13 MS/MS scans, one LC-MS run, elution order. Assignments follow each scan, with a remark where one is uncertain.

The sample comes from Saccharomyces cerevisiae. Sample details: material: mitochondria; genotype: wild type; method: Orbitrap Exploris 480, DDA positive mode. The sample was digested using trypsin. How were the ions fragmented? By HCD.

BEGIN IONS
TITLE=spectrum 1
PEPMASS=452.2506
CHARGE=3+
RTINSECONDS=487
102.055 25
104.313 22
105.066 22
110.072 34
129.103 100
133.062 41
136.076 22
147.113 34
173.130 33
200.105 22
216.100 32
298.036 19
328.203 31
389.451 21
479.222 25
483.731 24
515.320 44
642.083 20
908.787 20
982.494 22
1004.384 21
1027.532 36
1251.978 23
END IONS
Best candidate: no peptide assigned
Observed mass: 1353.730 Da

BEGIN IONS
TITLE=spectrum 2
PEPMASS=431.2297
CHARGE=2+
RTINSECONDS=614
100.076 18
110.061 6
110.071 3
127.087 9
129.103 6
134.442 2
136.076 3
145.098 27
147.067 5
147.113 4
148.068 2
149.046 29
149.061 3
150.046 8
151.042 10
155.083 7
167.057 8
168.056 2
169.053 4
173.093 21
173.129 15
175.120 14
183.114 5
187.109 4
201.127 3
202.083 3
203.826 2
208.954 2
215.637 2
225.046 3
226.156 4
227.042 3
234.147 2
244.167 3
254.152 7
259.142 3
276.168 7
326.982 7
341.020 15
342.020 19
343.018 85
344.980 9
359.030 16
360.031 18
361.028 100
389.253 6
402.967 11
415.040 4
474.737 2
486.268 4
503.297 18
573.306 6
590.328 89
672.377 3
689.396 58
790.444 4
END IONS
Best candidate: none found
Observed mass: 860.445 Da

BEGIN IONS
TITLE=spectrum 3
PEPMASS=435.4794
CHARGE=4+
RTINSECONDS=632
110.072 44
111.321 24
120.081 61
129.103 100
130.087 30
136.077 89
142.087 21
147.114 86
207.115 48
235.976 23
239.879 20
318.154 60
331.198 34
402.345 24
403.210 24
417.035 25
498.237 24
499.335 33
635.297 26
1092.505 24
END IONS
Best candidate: not identified
Observed mass: 1737.888 Da

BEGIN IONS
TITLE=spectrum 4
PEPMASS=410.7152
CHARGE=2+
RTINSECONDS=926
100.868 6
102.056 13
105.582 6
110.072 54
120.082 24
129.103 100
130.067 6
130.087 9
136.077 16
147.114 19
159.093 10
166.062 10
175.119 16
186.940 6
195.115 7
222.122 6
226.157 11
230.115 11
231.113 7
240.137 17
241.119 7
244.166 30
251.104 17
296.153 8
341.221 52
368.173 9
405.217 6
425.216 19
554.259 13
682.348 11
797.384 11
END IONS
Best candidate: none found
Observed mass: 819.416 Da

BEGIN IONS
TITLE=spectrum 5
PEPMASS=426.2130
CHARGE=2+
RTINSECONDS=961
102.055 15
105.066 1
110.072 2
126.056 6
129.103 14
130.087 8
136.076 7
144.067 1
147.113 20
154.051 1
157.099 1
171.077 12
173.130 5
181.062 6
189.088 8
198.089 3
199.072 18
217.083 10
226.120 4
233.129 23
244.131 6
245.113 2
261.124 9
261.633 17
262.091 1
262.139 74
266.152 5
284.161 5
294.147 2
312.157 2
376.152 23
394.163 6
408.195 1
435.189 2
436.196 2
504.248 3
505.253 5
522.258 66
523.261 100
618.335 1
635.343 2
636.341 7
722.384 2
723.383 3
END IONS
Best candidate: ESIPYDK
Confidence in the match: fairly high, 90%
Monoisotopic mass: 850.4072 Da
Precursor mass error: +4.9 ppm
Bond coverage: 4 of 6
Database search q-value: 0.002
From protein: Succinate--CoA ligase [ADP-forming] subunit alpha, mitochondrial (LSC1, P53598)
Protein positions: 20-26
Observed mass: 850.411 Da
Peak assignments: a1 102.06, y1-H2O 129.10, y1-NH3 130.09, imm(Y) 136.08, y1 147.11, a2 189.09, b2-H2O 199.07, b2 217.08, internal PY-CO 233.13, y2-H2O 244.13, y2-NH3 245.11, internal PY 261.12, y4^2 261.63, y2 262.14, b3-H2O 312.16, internal PYD 376.15, y4-H2O 504.25, y4 522.26, y5 635.34

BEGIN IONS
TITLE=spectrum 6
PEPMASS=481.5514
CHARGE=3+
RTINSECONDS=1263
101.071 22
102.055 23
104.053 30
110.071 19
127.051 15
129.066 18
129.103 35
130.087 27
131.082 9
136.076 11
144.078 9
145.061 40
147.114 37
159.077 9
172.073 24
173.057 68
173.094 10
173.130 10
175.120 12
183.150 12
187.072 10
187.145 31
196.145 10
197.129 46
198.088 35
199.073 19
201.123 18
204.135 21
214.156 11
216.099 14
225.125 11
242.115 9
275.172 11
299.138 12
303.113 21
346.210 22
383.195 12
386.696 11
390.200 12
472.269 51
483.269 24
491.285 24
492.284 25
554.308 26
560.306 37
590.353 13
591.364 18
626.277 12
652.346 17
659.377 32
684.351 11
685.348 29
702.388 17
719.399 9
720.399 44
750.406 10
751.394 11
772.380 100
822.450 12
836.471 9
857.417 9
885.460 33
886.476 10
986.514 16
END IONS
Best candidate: unknown
Observed mass: 1441.632 Da

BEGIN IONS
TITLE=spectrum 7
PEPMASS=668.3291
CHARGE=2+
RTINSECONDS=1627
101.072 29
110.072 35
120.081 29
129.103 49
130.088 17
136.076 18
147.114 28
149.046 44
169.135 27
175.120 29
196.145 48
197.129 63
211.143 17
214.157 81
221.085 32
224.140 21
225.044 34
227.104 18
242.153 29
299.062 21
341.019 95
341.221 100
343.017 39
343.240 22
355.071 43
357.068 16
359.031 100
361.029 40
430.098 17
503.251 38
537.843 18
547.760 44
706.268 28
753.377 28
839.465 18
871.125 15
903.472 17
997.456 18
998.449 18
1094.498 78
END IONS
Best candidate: QLPEDSNYIEK
Confidence in the match: medium, 80%
Observed mass: 1334.644 Da
Peak assignments: a1 101.07, y1-H2O 129.10, y1-NH3 130.09, imm(Y) 136.08, y1 147.11, a2 214.16, b2-H2O 224.14, b2 242.15, y9^2 547.76, y6 753.38, y8 997.46, y9 1094.50

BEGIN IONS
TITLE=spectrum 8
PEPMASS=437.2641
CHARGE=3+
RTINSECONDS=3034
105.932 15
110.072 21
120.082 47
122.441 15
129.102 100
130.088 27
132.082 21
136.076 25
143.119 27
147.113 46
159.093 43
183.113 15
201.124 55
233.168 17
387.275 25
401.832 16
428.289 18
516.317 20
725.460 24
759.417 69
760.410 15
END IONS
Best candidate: not identified
Observed mass: 1308.770 Da

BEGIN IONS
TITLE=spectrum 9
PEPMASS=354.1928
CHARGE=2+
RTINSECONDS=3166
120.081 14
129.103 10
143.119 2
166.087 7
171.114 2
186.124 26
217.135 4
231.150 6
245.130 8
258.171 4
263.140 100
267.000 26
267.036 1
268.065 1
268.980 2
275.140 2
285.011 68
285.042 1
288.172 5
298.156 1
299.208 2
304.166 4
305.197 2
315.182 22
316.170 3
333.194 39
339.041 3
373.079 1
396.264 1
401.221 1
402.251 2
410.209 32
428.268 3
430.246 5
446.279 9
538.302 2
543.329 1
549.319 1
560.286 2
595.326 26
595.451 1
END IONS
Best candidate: unidentified
Observed mass: 706.371 Da

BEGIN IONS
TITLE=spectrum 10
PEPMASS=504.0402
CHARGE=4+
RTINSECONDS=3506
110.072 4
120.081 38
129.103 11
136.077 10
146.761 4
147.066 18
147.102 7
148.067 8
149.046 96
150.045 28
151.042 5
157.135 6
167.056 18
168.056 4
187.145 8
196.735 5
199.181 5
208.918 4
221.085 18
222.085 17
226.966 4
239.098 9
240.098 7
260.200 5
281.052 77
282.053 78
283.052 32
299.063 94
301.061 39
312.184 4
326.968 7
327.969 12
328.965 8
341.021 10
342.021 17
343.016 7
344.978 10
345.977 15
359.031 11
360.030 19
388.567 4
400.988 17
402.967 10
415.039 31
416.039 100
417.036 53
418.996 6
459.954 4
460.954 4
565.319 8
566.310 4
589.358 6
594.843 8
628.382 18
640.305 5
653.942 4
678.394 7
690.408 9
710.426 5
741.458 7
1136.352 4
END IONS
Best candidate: IHLSNLFGFDKLPLKDR
Confidence in the match: low, 50%
Observed mass: 2012.132 Da
Peak assignments: imm(H) 110.07, imm(F) 120.08, b5 565.32, y10^2 594.84, y5 628.38, b6 678.39, y6 741.46

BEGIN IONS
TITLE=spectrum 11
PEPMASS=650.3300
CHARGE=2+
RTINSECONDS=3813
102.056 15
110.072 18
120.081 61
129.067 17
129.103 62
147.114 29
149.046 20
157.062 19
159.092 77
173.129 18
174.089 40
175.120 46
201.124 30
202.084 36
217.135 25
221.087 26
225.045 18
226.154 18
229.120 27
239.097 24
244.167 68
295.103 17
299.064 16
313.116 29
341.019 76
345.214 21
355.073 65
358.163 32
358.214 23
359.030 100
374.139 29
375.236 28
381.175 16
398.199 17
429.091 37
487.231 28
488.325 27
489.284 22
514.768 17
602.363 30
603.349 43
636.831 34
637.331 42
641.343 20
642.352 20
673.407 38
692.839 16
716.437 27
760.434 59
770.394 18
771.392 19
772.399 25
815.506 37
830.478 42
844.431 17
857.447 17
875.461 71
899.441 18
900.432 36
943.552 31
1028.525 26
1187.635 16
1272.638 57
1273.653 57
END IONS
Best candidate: no confident match
Observed mass: 1298.645 Da

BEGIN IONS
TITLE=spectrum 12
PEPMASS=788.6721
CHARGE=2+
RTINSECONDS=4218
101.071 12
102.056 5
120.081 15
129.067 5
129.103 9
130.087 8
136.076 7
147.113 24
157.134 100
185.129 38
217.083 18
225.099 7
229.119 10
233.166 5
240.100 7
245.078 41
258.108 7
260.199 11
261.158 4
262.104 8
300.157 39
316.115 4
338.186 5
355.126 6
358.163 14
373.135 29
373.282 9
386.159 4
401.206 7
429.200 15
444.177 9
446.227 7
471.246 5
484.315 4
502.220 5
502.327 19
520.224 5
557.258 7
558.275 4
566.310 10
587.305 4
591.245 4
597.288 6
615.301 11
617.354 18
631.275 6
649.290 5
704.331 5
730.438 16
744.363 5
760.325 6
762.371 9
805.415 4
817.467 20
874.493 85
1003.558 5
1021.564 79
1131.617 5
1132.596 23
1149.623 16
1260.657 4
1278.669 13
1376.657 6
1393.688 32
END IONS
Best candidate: no confident match
Observed mass: 1575.330 Da

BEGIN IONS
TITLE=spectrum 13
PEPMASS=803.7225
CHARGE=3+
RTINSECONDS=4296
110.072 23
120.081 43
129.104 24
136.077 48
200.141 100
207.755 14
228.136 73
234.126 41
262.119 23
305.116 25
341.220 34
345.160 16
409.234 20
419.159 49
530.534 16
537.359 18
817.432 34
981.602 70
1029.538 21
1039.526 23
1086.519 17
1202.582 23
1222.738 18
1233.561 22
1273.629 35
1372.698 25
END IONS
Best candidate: NFTVTDMDIVAYGQMSLNPHR
Confidence in the match: fairly high, 90%
Monoisotopic mass: 2408.1253 Da
Precursor mass error: +8.4 ppm
Bond coverage: 6 of 20
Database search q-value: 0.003
From protein: Hydroxyacyl-thioester dehydratase type 2, mitochondrial (HTD2, P38790)
Protein positions: 169-189
Observed mass: 2408.146 Da
Peak assignments: imm(H) 110.07, imm(F) 120.08, imm(Y) 136.08, a2 234.13, b2 262.12, b3-H2O 345.16, y3 409.23, y9 1039.53, y10 1202.58, y11 1273.63, y12 1372.70